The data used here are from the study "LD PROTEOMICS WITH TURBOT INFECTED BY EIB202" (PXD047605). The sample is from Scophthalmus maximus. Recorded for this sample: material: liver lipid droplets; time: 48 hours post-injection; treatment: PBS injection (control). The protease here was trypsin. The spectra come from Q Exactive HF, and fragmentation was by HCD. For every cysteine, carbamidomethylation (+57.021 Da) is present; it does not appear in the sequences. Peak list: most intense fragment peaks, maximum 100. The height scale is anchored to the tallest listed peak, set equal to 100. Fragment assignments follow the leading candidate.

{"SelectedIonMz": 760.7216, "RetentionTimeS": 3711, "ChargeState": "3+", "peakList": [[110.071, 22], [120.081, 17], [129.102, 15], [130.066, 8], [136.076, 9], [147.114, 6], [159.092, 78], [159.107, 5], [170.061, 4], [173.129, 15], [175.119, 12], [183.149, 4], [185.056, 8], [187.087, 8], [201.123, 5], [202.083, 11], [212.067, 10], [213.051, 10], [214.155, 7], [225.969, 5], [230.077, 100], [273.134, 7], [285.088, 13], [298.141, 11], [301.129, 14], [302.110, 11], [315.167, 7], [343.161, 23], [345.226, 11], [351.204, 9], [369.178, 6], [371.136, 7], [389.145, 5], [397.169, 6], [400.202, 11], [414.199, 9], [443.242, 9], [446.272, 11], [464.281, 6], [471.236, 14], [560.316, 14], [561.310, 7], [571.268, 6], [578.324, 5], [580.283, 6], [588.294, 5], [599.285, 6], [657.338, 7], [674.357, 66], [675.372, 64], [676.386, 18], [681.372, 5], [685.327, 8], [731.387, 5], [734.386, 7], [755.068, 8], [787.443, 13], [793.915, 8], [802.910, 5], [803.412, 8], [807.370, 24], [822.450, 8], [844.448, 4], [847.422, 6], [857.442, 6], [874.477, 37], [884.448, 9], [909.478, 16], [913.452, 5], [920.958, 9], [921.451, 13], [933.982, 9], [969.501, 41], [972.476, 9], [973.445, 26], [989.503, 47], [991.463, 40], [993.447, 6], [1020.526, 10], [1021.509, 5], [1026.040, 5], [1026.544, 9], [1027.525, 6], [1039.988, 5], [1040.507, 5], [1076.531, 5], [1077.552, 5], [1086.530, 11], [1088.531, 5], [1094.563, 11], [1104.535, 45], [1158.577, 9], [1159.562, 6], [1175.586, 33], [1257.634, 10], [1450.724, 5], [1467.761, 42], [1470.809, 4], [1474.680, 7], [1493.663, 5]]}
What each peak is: 110.071 is imm(H), 120.081 is imm(F), 129.102 is y1-H2O, 136.076 is imm(Y), 147.114 is y1, 202.083 is a2, 212.067 is b2-H2O, 213.051 is b2-NH3, 230.077 is b2, 315.167 is a3, 343.161 is b3, 351.204 is y3, 397.169 is b4-NH3, 414.199 is b4, 464.281 is y4, 471.236 is internal AVYH, 561.310 is y5-NH3, 578.324 is y5, 734.386 is y13^2, 793.915 is y14-H2O^2, 802.910 is y14^2, 803.412 is y14^2 isotope, 822.450 is y7, 884.448 is y15^2, 909.478 is y8, 933.982 is y16^2, 969.501 is y17^2, 1020.526 is y9-NH3, 1026.040 is y18^2, 1026.544 is y18^2 isotope, 1094.563 is y10, 1257.634 is y11, 1450.724 is y13-NH3, 1467.761 is y13
Rank 1: DNIAVYHPIYGQSFPNLGFK
Reliability: 0.99
Mods: none; Calculated mass: 2279.1375 Da; Precursor error: +2.4 ppm; Explained intensity: 35%; Backbone bonds with an ion: 14 of 19; Neutral mass: 2279.143 Da; Order not fixed by the main ion series: D1-N2, P8-I9, G11-Q12, F14-P15, G18-F19
Probable co-eluting peptide: KFWETDPSIWDSINNTGLR (3+), giving 175.119 is y1, 345.226 is y3, 446.272 is y4, 560.316 is y5, 674.357 is y6, 787.443 is y7, 807.370 is b6, 874.477 is y8, 989.503 is y9, 1104.535 is b9, 1175.586 is y10